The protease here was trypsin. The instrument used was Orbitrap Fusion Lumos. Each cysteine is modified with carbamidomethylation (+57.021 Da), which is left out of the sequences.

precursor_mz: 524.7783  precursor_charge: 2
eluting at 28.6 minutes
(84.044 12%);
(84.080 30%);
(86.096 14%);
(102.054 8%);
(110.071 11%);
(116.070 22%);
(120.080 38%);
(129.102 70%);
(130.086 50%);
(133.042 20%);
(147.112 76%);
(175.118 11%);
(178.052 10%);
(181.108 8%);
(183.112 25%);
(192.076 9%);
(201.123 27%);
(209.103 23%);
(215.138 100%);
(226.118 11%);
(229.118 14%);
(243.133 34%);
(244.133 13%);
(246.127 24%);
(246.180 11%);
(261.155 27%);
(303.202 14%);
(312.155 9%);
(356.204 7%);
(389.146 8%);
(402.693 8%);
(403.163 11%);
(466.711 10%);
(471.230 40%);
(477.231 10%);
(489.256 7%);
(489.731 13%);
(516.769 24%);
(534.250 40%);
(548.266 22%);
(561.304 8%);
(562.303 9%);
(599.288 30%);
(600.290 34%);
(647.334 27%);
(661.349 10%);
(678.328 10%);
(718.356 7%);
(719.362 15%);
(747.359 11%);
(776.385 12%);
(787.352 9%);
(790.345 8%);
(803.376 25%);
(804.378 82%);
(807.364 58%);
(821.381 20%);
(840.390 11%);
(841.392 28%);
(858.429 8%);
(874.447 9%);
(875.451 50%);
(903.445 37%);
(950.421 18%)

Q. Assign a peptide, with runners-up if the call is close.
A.
* RAQDQFGVK, confident

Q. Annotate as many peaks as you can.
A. 84.044 [imm. Q-NH3] | 84.080 [imm. K-NH3] | 120.080 [imm. F] | 129.102 [y1-H2O] | 130.086 [y1-NH3] | 147.112 [y1] | 246.180 [y2] | 303.202 [y3] | 356.204 [b3] | 402.693 [y7-NH3²⁺] | 471.230 [b4] | 561.304 [y5-NH3] | 599.288 [b5] | 803.376 [b7] | 874.447 [y8-H2O]

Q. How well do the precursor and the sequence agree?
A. Error in ppm: -3.9 (calculated m/z 524.7803).

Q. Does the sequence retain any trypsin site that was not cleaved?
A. Uncut after R1; total 1.

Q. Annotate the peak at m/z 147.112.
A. The signal at m/z 147.112 corresponds to y1, namely the last residue (K), charge 1+.